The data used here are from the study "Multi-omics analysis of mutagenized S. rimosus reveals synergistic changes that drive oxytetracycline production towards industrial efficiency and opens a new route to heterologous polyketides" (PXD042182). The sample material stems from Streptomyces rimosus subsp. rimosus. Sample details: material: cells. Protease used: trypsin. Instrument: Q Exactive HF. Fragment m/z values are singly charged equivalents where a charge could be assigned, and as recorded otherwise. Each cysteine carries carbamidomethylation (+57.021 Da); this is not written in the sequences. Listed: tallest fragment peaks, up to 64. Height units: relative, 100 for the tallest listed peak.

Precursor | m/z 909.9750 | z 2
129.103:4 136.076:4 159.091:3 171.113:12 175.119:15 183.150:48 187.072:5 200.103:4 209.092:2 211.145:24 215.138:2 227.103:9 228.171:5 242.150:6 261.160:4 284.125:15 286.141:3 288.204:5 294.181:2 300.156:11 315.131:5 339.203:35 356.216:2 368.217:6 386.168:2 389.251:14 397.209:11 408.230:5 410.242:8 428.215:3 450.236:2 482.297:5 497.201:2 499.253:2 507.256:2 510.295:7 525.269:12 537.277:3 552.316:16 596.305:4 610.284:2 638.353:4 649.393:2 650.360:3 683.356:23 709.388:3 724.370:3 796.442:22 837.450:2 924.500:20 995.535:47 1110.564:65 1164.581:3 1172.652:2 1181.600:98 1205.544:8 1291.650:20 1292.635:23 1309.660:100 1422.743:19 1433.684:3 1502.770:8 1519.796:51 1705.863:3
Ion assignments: 136.076 is immonium Y; 171.113 is b2; 175.119 is y1; 183.150 is internal PI-CO; 187.072 is internal GE; 200.103 is internal QA; 209.092 is internal EP-H2O; 211.145 is internal PI; 215.138 is internal TL; 227.103 is internal EP; 242.150 is internal IQ; 284.125 is internal GEP; 288.204 is y2; 300.156 is b3; 315.131 is internal QAD; 339.203 is internal PIQ; 386.168 is internal QADA; 389.251 is y3; 397.209 is b4; 410.242 is internal PIQA; 428.215 is internal IQAD; 482.297 is a5; 510.295 is b5; 525.269 is internal PIQAD; 552.316 is y4; 596.305 is internal PIQADA; 638.353 is b6; 683.356 is y5; 709.388 is b7; 796.442 is y6; 924.500 is y7; 995.535 is y8; 1110.564 is y9; 1164.581 is y10-NH3; 1181.600 is y10; 1291.650 is y11-H2O; 1292.635 is y11-NH3; 1309.660 is y11; 1422.743 is y12; 1502.770 is y13-NH3; 1519.796 is y13; 1705.863 is y15
Best hit: IGEPIQADAQLMYTLR (0.99)
Mods: none
Theoretical neutral mass: 1817.9346 Da
Mass error: +0.5 ppm
Cleavages seen: 15 of 15
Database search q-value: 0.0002
Residues whose order the peaks leave open: none